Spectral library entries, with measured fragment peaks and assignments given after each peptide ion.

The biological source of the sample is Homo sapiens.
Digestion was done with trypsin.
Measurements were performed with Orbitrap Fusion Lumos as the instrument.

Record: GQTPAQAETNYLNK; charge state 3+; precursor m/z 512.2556
mz 101.071 abund 179 imm Q
mz 102.055 abund 227 imm E
mz 110.071 abund 80
mz 122.186 abund 64
mz 123.481 abund 57
mz 129.066 abund 181
mz 129.094 abund 93
mz 129.102 abund 999 y1-H2O
mz 130.086 abund 252 y1-NH3
mz 136.076 abund 452 imm Y
mz 147.113 abund 587 y1
mz 148.501 abund 122
mz 152.035 abund 117
mz 157.097 abund 358
mz 159.709 abund 78
mz 169.061 abund 439 b2-NH3
mz 169.098 abund 147 internal PA
mz 183.149 abund 217
mz 184.275 abund 67
mz 185.093 abund 218
mz 186.088 abund 744 b2
mz 186.123 abund 174
mz 187.108 abund 75
mz 199.109 abund 170 internal TP
mz 200.102 abund 84 internal AQ
mz 201.088 abund 197 internal AE
mz 209.093 abund 77
mz 211.144 abund 79
mz 216.099 abund 123 internal TN
mz 216.135 abund 137
mz 217.084 abund 106
mz 226.119 abund 174
mz 227.104 abund 375
mz 244.131 abund 143 y2-NH3
mz 246.182 abund 723
mz 248.169 abund 468
mz 252.137 abund 104
mz 260.629 abund 99
mz 261.157 abund 583 y2
mz 287.136 abund 281 b3
mz 291.684 abund 178
mz 297.157 abund 320 internal PAQ
mz 326.173 abund 163 y5++
mz 340.211 abund 121
mz 346.122 abund 112
mz 374.241 abund 367 y3
mz 379.161 abund 163 internal TNY
mz 384.203 abund 142
mz 391.198 abund 162 internal NYL
mz 398.279 abund 122
mz 411.704 abund 108
mz 417.699 abund 145
mz 427.221 abund 96
mz 437.219 abund 212 b5-H2O
mz 439.717 abund 102
mz 440.228 abund 98
mz 454.344 abund 85
mz 455.229 abund 139 b5
mz 475.252 abund 107
mz 479.570 abund 231
mz 537.305 abund 299 y4
mz 556.266 abund 119
mz 565.268 abund 161 b6-H2O
mz 596.265 abund 173
mz 610.358 abund 218
mz 616.308 abund 280 y11-NH3++
mz 636.309 abund 164 b7-H2O
mz 651.349 abund 226 y5
mz 666.840 abund 155
mz 670.329 abund 128
mz 700.840 abund 167
mz 718.852 abund 413
mz 745.575 abund 90
mz 752.395 abund 596 y6
mz 824.414 abund 125
mz 863.434 abund 129 y7-H2O
mz 866.359 abund 207
mz 881.441 abund 322 y7
mz 952.475 abund 443 y8
mz 1080.533 abund 139 y9
mz 1111.532 abund 176
Reliability: very strong

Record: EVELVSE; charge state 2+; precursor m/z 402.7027
mz 102.055 abund 152 a1
mz 104.735 abund 48
mz 110.072 abund 120
mz 113.598 abund 67
mz 116.071 abund 203
mz 120.081 abund 271
mz 129.019 abund 360
mz 129.103 abund 153
mz 130.051 abund 181 y1-H2O
mz 130.087 abund 102
mz 139.003 abund 173
mz 143.082 abund 148
mz 147.114 abund 103
mz 148.061 abund 679 y1
mz 150.286 abund 70
mz 157.014 abund 229
mz 161.093 abund 103
mz 169.098 abund 151
mz 171.139 abund 999
mz 175.120 abund 219
mz 178.295 abund 305
mz 179.747 abund 81
mz 183.114 abund 335
mz 185.082 abund 642
mz 185.165 abund 83
mz 189.088 abund 91
mz 197.130 abund 108
mz 201.125 abund 177 a2
mz 211.109 abund 361 b2-H2O
mz 212.581 abund 87
mz 217.082 abund 232 y2-H2O
mz 225.044 abund 92
mz 229.119 abund 232 b2
mz 233.151 abund 94
mz 235.094 abund 564 y2
mz 235.729 abund 74
mz 243.136 abund 228
mz 247.110 abund 220
mz 253.096 abund 74
mz 261.561 abund 84
mz 284.012 abund 213
mz 340.153 abund 261 b3-H2O
mz 358.162 abund 416 b3
mz 419.996 abund 227
mz 420.996 abund 432
mz 424.222 abund 112
mz 805.383 abund 163
Reliability: strong